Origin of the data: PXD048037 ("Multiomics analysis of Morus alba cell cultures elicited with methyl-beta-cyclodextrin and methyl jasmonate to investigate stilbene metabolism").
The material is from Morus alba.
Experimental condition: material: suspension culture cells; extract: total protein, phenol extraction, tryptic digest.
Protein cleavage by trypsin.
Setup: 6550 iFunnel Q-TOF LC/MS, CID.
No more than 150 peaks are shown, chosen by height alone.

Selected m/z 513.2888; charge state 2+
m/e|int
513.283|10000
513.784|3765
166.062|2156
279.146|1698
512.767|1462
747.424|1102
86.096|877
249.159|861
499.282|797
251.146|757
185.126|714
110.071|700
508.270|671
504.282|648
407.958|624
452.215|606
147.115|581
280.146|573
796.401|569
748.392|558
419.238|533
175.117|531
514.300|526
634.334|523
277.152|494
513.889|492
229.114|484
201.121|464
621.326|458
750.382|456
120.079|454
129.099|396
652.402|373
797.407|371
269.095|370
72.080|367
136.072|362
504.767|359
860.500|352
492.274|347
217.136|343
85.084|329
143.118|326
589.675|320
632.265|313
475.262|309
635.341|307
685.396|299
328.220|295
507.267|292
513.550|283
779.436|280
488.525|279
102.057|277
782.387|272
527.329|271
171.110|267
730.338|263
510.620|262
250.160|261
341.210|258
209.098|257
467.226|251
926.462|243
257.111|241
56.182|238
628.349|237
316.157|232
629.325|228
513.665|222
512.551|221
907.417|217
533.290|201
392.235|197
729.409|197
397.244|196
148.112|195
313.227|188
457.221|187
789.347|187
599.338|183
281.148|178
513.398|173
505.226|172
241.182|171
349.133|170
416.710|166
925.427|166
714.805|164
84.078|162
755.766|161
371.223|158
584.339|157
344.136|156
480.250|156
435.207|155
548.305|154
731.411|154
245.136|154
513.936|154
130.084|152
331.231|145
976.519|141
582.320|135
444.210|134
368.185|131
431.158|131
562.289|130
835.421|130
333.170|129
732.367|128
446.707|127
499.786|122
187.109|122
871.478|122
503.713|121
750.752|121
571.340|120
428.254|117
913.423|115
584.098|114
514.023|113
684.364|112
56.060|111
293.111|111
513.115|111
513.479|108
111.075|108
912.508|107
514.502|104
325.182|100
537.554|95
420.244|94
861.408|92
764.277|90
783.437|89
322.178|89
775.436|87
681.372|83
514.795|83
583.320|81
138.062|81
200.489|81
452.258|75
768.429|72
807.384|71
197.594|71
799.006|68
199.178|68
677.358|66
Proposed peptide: [Formyl]-HILTSIGEK [90%]
Modifications: formylation on the N-terminus
Formula: C45H76N12O15
Theoretical neutral mass: 1024.5553 Da
Mass error: +7.5 ppm
Matched intensity: 39%
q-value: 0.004
Measured neutral mass: 1024.563 Da
Peaks accounted for:
86.096,immonium L/I
110.071,immonium H
111.075,immonium H isotope
130.084,y1-NH3
147.115,y1
166.062,b1
251.146,a2
279.146,b2
280.146,b2 isotope
281.148,b2 2nd isotope
333.170,y3
392.235,b3
428.254,y4-H2O
475.262,b4-H2O
504.282,prec-H2O^2+
504.767,prec-NH3^2+
513.283,prec^2+
533.290,y5
562.289,b5-H2O
634.334,y6
635.341,y6 isotope
729.409,y7-H2O
747.424,y7
860.500,y8